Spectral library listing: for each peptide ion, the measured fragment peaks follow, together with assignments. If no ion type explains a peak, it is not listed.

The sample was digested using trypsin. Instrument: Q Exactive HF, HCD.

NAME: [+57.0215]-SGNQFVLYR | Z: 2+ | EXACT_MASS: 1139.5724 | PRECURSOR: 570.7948
- 120.081 13 imm(F)
- 136.076 22 imm(Y)
- 158.093 11 y(1)-NH3
- 174.087 16 a(2)
- 175.119 95 y(1)
- 184.071 37 b(2)-H2O
- 202.083 31 b(2)
- 243.109 26 int(NQ)
- 249.160 12 int(LY-CO)
- 276.134 7 int(QF)
- 277.153 5 int(LY)
- 288.131 11 a(3)
- 299.099 16 b(3)-NH3
- 300.133 4 int(GNQ)
- 316.126 22 b(3)
- 321.155 24 y(2)-NH3
- 338.182 52 y(2)
- 390.177 7 int(NQF)
- 427.153 7 b(4)-NH3
- 434.239 13 y(3)-NH3
- 444.180 23 b(4)
- 451.266 100 y(3)
- 550.335 90 y(4)
- 574.226 9 b(5)-NH3
- 591.253 11 b(5)
- 697.403 91 y(5)
- 808.443 22 y(6)-NH3
- 825.465 41 y(6)
- 922.471 15 y(7)-NH3
- 939.507 49 y(7)
- 979.500 12 y(8)-NH3
- 996.522 37 y(8)
Conf.: strong